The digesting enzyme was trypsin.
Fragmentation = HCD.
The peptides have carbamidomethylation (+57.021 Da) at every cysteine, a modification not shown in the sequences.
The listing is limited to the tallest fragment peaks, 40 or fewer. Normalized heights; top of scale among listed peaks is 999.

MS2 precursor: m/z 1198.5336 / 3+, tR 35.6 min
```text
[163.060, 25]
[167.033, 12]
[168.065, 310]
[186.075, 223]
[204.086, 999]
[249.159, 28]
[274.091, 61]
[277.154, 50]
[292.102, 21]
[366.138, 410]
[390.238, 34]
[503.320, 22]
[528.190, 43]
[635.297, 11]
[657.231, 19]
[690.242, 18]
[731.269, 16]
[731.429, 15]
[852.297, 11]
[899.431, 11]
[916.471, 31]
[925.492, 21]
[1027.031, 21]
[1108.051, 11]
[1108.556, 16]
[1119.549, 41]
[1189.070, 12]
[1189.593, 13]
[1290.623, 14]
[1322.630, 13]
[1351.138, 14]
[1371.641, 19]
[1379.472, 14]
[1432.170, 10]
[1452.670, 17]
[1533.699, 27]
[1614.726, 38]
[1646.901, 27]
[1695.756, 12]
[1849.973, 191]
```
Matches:
- YIIILDPAISGNETK with an N-glycan of about 1947 Da, composition not settled (90%)
Observed mass: 3592.579 Da
Marked peaks:
mz,ion
204.086,HexNAc oxonium
366.138,HexHexNAc oxonium
168.065,HexNAc-2H2O oxonium
186.075,HexNAc-H2O oxonium
1849.973,Y1+
277.154,b2+
528.190,Hex2HexNAc oxonium
390.238,b3+
916.471,y9+
249.159,a2+
1646.901,Y0+
503.320,b4+
1027.031,Y2++
925.492,Y1++
1108.556,Y3++ 13C
731.429,b6+
1189.070,Y4++
635.297,y6+
1108.051,Y3++